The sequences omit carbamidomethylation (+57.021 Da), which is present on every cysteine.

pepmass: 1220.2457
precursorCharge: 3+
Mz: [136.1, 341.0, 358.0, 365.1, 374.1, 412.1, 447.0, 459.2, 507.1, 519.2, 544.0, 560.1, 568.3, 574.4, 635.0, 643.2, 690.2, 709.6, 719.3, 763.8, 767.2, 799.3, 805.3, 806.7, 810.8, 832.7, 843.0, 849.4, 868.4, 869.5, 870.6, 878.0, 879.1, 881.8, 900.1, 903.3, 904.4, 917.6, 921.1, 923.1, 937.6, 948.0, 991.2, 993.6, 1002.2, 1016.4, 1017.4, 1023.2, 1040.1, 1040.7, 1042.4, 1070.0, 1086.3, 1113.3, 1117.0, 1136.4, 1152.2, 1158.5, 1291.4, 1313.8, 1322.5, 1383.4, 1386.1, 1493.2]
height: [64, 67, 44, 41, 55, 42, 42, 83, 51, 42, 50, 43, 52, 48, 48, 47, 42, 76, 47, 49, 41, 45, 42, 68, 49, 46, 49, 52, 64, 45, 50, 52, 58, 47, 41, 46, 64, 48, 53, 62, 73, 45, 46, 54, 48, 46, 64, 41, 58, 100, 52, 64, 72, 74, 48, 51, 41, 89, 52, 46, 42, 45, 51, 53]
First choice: DKLPIAEYSINYNDVSDLPQDSSAFDNSWLNK 90%
PTMs: none | Elemental formula: C162H240N40O57 | Calculated mass: 3657.7111 Da | Bond coverage: 6 of 31 | Species: Trichodesmium erythraeum
What each peak is: 136.1 -> immonium Y | 374.1 -> y3 | 560.1 -> y4 | 767.2 -> b7 | 868.4 -> b15(2+) | 1017.4 -> b9 | 1383.4 -> y12

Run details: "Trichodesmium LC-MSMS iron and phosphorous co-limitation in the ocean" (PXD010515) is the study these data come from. The sample was sourced from Trichodesmium erythraeum IMS101. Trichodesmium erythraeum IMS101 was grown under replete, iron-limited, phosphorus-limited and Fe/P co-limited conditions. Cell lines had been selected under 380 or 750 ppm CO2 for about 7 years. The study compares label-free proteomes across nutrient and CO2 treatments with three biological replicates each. Recorded for this sample: strain: IMS101. Proteolysis was carried out with trypsin. Instrument used: Orbitrap Fusion. Low-resolution MS/MS; allow 0.5 m/z on fragment masses.